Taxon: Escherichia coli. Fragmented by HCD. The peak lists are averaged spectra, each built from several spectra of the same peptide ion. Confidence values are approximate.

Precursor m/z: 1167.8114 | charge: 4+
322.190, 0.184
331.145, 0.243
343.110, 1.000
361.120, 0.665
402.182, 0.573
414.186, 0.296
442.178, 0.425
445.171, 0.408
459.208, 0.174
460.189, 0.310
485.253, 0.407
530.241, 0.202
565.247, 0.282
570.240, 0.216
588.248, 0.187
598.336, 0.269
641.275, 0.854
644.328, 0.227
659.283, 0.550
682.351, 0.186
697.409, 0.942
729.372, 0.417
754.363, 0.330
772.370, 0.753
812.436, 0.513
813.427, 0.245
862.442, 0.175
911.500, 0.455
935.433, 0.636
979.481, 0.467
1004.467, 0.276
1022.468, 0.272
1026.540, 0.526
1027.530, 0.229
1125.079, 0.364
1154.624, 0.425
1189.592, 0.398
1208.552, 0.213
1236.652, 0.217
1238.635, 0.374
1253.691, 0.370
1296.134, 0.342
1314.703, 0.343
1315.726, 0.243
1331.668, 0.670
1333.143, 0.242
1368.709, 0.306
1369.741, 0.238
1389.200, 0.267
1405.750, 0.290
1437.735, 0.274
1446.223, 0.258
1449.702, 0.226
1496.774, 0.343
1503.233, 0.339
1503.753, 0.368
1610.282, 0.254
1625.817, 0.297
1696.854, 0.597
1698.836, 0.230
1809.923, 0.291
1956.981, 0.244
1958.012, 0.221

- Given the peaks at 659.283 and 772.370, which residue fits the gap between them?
  Between the peaks lies a gap of 113.087, matching leucine or isoleucine (L/I), for which the residue mass is 113.084.

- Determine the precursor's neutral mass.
  4667.216 Da; that is (m/z − 1.00728) times 4.

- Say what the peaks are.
  y2 (322.19) | y3 (485.25) | y4 (598.34) | y5 (697.41) | y6 (812.44) | y7 (911.50) | y8 (1026.54) | y9 (1154.62) | y10 (1253.69) | y11 (1368.71) | y12 (1496.77) | y13 (1625.82) | y13²⁺ (813.43) | y14 (1696.85) | y15 (1809.92) | y16 (1956.98) | y20²⁺ (1238.64) | y21²⁺ (1296.13) | y22²⁺ (1331.67) | y27²⁺ (1610.28) | b3 (361.12) | b4 (460.19) | b5 (588.25) | b6 (659.28) | b7 (772.37) | b8 (935.43) | b9 (1022.47) | b10 (1208.55) | b12 (1449.70) | y10-NH3 (1236.65) | b3-H2O (343.11) | b4-H2O (442.18) | b5-H2O (570.24) | b6-H2O (641.28) | b7-H2O (754.36) | b9-H2O (1004.47) | internal-C[+57.0215]AV (331.15) | internal-SWQ (402.18) | internal-SQND (445.17) | internal-C[+57.0215]AVQ (459.21) | internal-YSWQ (565.25) | y8+i (1027.53) | y16+i (1958.01)

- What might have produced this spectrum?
  EC[+57.0215]AVQALYSWQLSQNDIADVEYQFLAEQDVKDVDVLYFR (secure)

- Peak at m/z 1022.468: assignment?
  The ion b9 accounts for m/z 1022.468: the first 9 residues (ECAVQALYS), charge 1+.

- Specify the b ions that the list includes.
  b3, b4, b5, b6, b7, b8, b9, b10 and b12.

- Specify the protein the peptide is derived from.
  Transcription antitermination protein NusB (nusB, P0A780), residues 11 to 49.

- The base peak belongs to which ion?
  You are looking at b3-H2O at m/z 343.110, which corresponds to the first 3 residues (ECA), charge 1+ after loss of water.